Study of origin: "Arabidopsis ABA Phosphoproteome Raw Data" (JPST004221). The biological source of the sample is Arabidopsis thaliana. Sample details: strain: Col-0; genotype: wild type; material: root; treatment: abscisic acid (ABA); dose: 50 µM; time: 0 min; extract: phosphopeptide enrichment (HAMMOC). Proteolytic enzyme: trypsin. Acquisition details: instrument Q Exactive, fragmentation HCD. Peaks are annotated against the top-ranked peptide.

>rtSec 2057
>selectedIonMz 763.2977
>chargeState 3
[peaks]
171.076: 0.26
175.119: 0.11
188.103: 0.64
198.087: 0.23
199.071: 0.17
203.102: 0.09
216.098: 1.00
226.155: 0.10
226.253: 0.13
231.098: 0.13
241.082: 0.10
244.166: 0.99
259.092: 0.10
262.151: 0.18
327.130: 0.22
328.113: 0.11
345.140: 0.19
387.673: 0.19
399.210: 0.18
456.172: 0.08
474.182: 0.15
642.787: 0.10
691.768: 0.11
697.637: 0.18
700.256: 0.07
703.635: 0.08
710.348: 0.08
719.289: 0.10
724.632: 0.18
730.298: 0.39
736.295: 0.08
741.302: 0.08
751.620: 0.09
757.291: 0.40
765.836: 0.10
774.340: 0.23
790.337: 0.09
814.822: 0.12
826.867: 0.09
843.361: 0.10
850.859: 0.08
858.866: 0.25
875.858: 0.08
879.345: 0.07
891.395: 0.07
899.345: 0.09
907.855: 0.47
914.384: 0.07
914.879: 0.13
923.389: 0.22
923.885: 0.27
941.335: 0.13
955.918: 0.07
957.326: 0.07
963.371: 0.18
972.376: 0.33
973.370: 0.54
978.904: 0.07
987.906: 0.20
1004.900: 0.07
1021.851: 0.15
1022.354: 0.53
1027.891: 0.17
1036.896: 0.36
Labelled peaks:
y1 175.119
y2 262.151
y3 399.210
y6 774.340
y6^2 387.673
y7 941.335
y11^2 691.768
y12^2 741.302
y13^2 814.822
y14^2 879.345
y15^2 907.855
y16^2 972.376
y17^2 1036.896
b2 216.098
b3 345.140
b4 474.182
y7-H3PO4 843.361
y11-H3PO4^2 642.787
y13-H3PO4^2 765.836
y15-H3PO4^2 858.866
y15-CH4SO^2 875.858
y15-NH3^2 899.345
y16-H3PO4^2 923.389
y16-H2O^2 963.371
y17-H3PO4^2 987.906
y17-CH4SO^2 1004.900
y17-H2O^2 1027.891
b2-H2O 198.087
b2-NH3 199.071
b3-H2O 327.130
b3-NH3 328.113
b4-H2O 456.172
a2 188.103
precursor-H2O^3 757.291
int. TE-CO 203.102
int. TE 231.098
int. EE-H2O 241.082
int. EE 259.092
y16-H3PO4^2 M+1 923.885
Ranking: {"NTEEGEM(ox)VNNNVS(ph)PM(ox)MHSR": "55%", "NTEEGEM(ox)VNNNVS(ph)PMM(ox)HSR": "45%"}
The site of the modification is ambiguous.
Precursor neutral mass: 2286.871 Da